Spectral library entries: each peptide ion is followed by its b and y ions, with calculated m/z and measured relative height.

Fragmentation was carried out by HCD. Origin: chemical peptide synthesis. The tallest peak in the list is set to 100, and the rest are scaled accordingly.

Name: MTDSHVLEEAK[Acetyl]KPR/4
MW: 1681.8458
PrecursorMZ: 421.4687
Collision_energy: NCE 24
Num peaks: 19
233.095 2 b2
272.172 4 y2
321.208 5 y5^2+
385.730 3 y6^2+
400.267 3 y3
416.907 4 y10^3+
445.917 14 y11^3+
450.251 3 y7^2+
484.260 28 y12^3+
506.793 10 y8^2+
517.942 100 y13^3+
556.327 8 y9^2+
570.372 2 y4
572.213 1 b5
624.857 3 y10^2+
641.409 2 y5
668.373 6 y11^2+
725.886 2 y12^2+
770.452 2 y6

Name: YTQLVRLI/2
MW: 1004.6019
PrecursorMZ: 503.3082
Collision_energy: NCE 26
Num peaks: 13
132.102 7 y1
245.186 11 y2
265.118 24 b2
371.253 7 y6^2+
381.219 5 b6^2+
393.177 15 b3
401.287 13 y3
500.355 25 y4
506.261 3 b4
613.440 48 y5
741.498 100 y6
761.430 6 b6
874.515 3 b7

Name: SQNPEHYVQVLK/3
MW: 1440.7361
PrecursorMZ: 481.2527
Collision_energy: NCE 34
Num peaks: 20
147.113 65 y1
216.098 100 b2
260.197 48 y2
330.141 8 b3
359.265 19 y3
443.761 59 y7^2+
487.324 20 y4
508.282 13 y8^2+
542.246 2 b9^2+
556.236 3 b5
556.809 78 y9^2+
586.392 32 y5
613.830 34 y10^2+
693.295 2 b6
749.456 44 y6
886.515 45 y7
955.427 3 b8
1015.557 9 y8
1083.485 3 b9
1112.610 3 y9